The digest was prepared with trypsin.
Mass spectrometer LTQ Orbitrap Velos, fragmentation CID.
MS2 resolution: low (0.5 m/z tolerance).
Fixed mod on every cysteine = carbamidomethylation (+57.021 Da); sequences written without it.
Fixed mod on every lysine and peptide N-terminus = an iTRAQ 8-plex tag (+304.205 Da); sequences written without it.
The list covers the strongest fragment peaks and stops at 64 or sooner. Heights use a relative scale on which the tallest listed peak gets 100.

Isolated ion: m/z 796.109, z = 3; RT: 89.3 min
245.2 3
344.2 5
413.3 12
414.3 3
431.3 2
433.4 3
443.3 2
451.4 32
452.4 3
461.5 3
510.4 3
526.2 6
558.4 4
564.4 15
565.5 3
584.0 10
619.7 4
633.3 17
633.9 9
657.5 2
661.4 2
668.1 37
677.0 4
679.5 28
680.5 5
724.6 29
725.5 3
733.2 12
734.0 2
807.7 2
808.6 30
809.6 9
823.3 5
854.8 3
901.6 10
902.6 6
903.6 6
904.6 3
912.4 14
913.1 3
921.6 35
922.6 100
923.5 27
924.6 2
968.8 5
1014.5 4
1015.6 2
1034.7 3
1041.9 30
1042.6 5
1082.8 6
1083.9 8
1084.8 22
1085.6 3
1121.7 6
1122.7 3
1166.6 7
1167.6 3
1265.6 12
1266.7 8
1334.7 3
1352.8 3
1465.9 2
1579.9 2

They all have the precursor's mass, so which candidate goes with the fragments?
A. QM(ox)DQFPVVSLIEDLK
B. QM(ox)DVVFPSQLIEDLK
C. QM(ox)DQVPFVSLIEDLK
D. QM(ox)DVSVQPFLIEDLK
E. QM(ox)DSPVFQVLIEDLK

Answer: C
Series b and y, matched ions: 15 for A, 11 for B, 17 for C, 11 for D and 11 for E.

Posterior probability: 99%
Assigned peaks: 451.4 -> y_1, 564.4 -> y_2, 679.5 -> y_3, 808.6 -> y_4, 921.6 -> y_5, 1034.7 -> y_6, 1121.7 -> y_7, 733.2 -> y_10 2+, 823.3 -> b_4, 922.6 -> b_5, 1166.6 -> b_7, 584.0 -> b_7 2+, 1265.6 -> b_8, 633.3 -> b_8 2+, 1352.8 -> b_9, 677.0 -> b_9 2+, 1465.9 -> b_10, 912.4 -> b_13 2+, 1334.7 -> b_9-H2O, 668.1 -> b_9-H2O 2+, 724.6 -> b_10-H2O 2+ or y_10-NH3 2+, 452.4 -> y_1 isotope, 565.5 -> y_2 isotope, 680.5 -> y_3 isotope, 809.6 -> y_4 isotope, 923.5 -> b_5 isotope, 1122.7 -> y_7 isotope, 1167.6 -> b_7 isotope, 1266.7 -> b_8 isotope